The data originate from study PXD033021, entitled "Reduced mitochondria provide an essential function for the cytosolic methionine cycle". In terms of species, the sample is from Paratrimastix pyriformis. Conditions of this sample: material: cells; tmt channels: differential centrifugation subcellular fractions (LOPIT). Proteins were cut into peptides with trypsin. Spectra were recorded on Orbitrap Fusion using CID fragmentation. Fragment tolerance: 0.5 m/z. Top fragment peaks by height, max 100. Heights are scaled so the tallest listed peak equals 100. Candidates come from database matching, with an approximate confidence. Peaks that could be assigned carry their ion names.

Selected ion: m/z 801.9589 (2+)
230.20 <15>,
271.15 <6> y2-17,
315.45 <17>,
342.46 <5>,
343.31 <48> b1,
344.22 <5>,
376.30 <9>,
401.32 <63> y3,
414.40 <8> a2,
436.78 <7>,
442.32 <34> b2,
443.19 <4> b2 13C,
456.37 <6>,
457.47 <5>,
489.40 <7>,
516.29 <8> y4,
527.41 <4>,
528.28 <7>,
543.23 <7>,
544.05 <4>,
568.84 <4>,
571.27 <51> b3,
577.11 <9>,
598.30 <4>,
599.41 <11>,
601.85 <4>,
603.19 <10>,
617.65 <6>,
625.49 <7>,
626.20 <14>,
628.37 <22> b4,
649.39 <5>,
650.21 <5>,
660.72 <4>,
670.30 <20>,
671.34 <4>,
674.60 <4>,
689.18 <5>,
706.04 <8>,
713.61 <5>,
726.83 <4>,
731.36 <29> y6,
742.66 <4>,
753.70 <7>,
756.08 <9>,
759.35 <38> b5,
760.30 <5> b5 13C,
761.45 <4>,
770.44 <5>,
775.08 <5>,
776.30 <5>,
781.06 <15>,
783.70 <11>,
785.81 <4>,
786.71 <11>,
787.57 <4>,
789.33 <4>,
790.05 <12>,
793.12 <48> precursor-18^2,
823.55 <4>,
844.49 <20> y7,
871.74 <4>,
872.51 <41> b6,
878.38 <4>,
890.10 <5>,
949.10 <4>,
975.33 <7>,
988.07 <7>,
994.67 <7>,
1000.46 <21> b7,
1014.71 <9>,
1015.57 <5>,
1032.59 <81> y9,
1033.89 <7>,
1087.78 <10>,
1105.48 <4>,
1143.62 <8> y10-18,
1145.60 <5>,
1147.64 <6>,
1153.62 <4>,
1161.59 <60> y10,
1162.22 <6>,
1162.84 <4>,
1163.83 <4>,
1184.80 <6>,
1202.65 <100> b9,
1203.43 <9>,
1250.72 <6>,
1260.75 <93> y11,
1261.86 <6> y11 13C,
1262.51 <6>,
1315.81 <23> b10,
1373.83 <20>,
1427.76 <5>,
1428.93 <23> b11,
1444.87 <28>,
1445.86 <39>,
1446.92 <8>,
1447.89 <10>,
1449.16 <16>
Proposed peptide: (+229.16)-LVEGMLQSDILR - firm
Molecular formula: C67[13C]4H124N17[15N]O21S; Matched intensity: 59%; Cleavages seen: 11 of 11; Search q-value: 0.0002; Source protein: DNA double-strand break repair Rad50 ATPase (PAPYR_5885, A0ABQ8UKV2); Protein positions: 5875-5886; Protein's organism: Paratrimastix pyriformis; Measured neutral mass: 1601.903 Da; Order taken from the database: none